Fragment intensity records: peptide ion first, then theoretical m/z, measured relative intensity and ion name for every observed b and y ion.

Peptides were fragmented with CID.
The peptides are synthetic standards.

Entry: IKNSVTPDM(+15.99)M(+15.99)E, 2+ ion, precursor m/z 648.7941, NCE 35
242.186	30	b2
295.096	160	y2
356.229	40	b3
428.232	30	b8^2
442.131	130	y3
443.261	90	b4
501.750	20	b9^2
542.330	599	b5
557.158	100	y4
575.268	190	b10^2
592.252	50	y10^2
643.377	30	b6
654.211	80	y5
740.430	30	b7
755.259	999	y6
854.327	20	y7
855.457	90	b8
941.359	20	y8
1002.492	40	b9
1055.402	100	y9
1149.528	30	b10

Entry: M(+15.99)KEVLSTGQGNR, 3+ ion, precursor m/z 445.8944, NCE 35
266.135	166	y5^2
309.170	166	b5^2
316.659	666	y6^2
346.183	833	y3
360.175	666	y7^2
403.210	500	b7^2
431.721	500	b8^2
474.242	666	y4
495.750	833	b9^2
504.249	166	b4
531.263	999	y5
617.333	500	b5
704.365	333	b6

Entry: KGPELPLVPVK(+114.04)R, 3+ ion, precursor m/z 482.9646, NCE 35
307.193	999	y4^2
311.682	40	b6^2
356.727	60	y5^2
368.224	30	b7^2
412.219	20	b4
417.257	200	y2
461.795	30	y7^2
466.284	10	b9^2
516.325	40	y3
525.303	20	b5
613.378	619	y4
622.356	10	b6
636.887	20	b11^2
659.896	20	y11^2
712.446	10	y5
735.440	360	b7
834.508	280	b8

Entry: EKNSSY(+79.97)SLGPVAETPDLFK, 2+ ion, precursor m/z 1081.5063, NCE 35
372.188	20	b3
407.265	120	y3
459.220	20	b4
510.274	20	y9^2
522.292	40	y4
619.345	310	y5
621.774	10	b11^2
657.292	30	b12^2
720.393	390	y6
772.337	70	b14^2
789.281	40	b6
808.884	10	y14^2
820.864	589	b15^2
849.435	230	y7
852.400	40	y15^2
876.313	40	b7
878.377	30	b16^2
895.916	40	y16^2
920.472	470	y8
934.919	130	b17^2
952.938	230	y17^2
989.398	190	b8
1008.454	60	b18^2
1016.985	150	y18^2
1019.541	70	y9
1046.419	120	b9
1116.594	539	y10
1143.472	20	b10
1173.615	999	y11
1242.540	120	b11
1286.699	170	y12
1313.577	90	b12
1373.731	280	y13
1442.620	110	b13
1543.668	110	b14
1616.761	70	y14
1640.720	190	b15
1703.793	50	y15
1755.747	70	b16
1790.825	80	y16
1868.831	30	b17
1904.868	30	y17

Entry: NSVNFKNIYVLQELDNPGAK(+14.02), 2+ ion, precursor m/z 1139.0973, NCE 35
386.240	190	y4
500.283	649	y5
562.262	60	b5
615.310	80	y6
690.357	50	b6
728.394	140	y7
737.401	30	y13^2
804.400	100	b7
857.436	210	y8
858.470	120	y15^2
889.460	50	b15^2
917.484	220	b8
932.004	90	y16^2
985.495	340	y9
989.026	160	y17^2
1038.560	130	y18^2
1059.037	30	b19^2
1080.547	170	b9
1082.076	110	y19^2
1098.579	729	y10
1179.616	230	b10
1197.647	370	y11
1292.700	220	b11
1360.711	999	y12
1420.758	110	b12
1473.795	390	y13
1549.801	110	b13
1587.838	779	y14
1662.885	60	b14
1715.933	180	y15
1777.912	569	b15
1863.001	50	y16
1891.955	180	b16
1977.044	70	y17
1989.008	10	b17

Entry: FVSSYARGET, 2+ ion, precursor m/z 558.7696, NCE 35
247.144	240	b2
334.176	60	b3
421.208	20	b4
435.701	60	y8^2
462.231	50	y4
485.235	70	y9^2
499.241	360	b9^2
533.268	210	y5
584.271	60	b5
655.309	20	b6
696.331	100	y6
783.363	130	y7
811.410	60	b7
870.395	999	y8
997.474	120	b9

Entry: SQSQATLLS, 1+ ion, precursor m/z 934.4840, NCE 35
431.188	20	b4
502.226	60	b5
603.273	50	b6
632.361	10	y6
716.357	460	b7
719.393	40	y7
829.441	999	b8